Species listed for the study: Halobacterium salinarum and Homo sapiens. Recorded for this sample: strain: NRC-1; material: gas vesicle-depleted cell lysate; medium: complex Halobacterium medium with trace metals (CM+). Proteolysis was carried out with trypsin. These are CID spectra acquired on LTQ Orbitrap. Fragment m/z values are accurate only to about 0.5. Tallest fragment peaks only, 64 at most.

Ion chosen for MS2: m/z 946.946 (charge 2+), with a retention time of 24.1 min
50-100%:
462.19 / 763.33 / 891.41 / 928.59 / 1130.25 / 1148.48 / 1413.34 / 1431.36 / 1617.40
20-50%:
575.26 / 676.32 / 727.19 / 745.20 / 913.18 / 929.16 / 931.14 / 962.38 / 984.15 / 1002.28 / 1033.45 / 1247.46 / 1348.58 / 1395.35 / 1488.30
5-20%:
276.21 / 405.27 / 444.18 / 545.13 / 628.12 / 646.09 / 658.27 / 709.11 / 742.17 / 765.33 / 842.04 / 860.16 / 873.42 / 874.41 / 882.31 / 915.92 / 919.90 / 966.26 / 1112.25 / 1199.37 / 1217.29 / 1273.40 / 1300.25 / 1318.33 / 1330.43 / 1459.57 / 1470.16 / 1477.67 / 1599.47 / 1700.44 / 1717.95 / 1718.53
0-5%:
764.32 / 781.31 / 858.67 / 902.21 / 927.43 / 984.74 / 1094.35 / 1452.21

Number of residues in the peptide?
19 amino acid residues.

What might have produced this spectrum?
* ASDAAETVDAAQSTIGETR (confidence 99%)

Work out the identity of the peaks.
  276.21 y2
  405.27 y3
  444.18 y4-H2O
  462.19 y4
  545.13 b6
  575.26 y5
  628.12 b7-H2O
  646.09 b7
  658.27 y6-H2O
  676.32 y6
  727.19 b8-H2O
  745.20 b8
  763.33 y7
  764.32 y7 isotope
  842.04 b9-H2O
  860.16 b9
  873.42 y8-H2O
  891.41 y8
  902.21 y18-H2O(2+)
  913.18 b10-H2O
  931.14 b10
  962.38 y9
  984.15 b11-H2O
  1002.28 b11
  1033.45 y10
  1112.25 b12-H2O
  1130.25 b12
  1148.48 y11
  1199.37 b13-H2O
  1217.29 b13
  1247.46 y12
  1300.25 b14-H2O
  1318.33 b14
  1330.43 y13-H2O
  1348.58 y13
  1431.36 b15
  1459.57 y14-H2O
  1477.67 y14
  1599.47 b17-H2O
  1617.40 b17
  1700.44 b18-H2O
  1718.53 b18

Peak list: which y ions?
y2, y3, y4, y5, y6, y7, y8, y9, y10, y11, y12, y13 and y14.

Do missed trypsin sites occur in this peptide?
There are none.